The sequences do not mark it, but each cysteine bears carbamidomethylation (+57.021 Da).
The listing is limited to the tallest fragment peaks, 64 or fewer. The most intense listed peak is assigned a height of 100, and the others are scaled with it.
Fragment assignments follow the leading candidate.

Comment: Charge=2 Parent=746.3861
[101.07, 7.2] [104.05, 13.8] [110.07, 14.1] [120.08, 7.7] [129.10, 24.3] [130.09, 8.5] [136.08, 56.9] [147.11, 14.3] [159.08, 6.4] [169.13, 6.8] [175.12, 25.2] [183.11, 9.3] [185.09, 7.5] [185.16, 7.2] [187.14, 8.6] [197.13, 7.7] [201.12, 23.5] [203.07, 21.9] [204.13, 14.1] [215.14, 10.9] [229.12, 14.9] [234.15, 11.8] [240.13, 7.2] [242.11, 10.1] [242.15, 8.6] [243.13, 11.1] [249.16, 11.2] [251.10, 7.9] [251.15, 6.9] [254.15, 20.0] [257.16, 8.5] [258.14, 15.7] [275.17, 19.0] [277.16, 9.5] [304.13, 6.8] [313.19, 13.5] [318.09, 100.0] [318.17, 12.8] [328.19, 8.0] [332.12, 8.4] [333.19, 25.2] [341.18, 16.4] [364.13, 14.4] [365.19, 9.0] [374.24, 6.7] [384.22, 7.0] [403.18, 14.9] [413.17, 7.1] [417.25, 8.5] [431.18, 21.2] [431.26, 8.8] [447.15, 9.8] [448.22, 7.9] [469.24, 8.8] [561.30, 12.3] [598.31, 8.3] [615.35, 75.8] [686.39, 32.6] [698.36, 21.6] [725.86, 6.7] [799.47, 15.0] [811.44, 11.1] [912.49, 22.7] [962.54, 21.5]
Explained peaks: y1 +K = 147.11 | y2 +Q = 275.17 | y3 +V = 374.24 | y4 +G = 431.26 | y6 +PS = 615.35 | y7 +A = 686.39 | y8 +L = 799.47 | y9 +Y = 962.54 | b2 +SD = 203.07 | b3 +D = 318.09 | b4 +L = 431.18 | y1-H2O = 129.10 | y1-NH3 = 130.09 | y2-H2O = 257.16 | y2-NH3 = 258.14 | b4-H2O = 413.17 | a4 = 403.18 | internal-PS = 185.09 | internal-DL-CO = 201.12 | internal-DL = 229.12 | internal-PSG = 242.11 | internal-YL-CO = 249.16 | internal-YL = 277.16 | internal-DLV = 328.19 | internal-PSGV = 341.18 | internal-PSGVQ = 469.24 | immonium Q = 101.07 | immonium Y = 136.08
Interpretation: SDDLVYLAPSGVQK
Conf.: 99%
PTMs: none
Chemical formula: C66H106N16O23
Theoretical neutral mass: 1490.7617 Da
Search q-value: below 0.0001
Taxon: Neurospora crassa
Observed mass: 1490.758 Da

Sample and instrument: The material is from Neurospora crassa. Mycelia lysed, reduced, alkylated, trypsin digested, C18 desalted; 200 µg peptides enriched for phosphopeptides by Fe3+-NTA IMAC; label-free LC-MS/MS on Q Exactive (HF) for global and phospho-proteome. Sample details: strain: FGSC 2489; genotype: wild type; medium: Vogel's salts, pre-grown on 2% sucrose; treatment: D-galacturonic acid + L-rhamnose; dose: 1 mM each; time: 2 minute. Proteolysis was carried out with trypsin.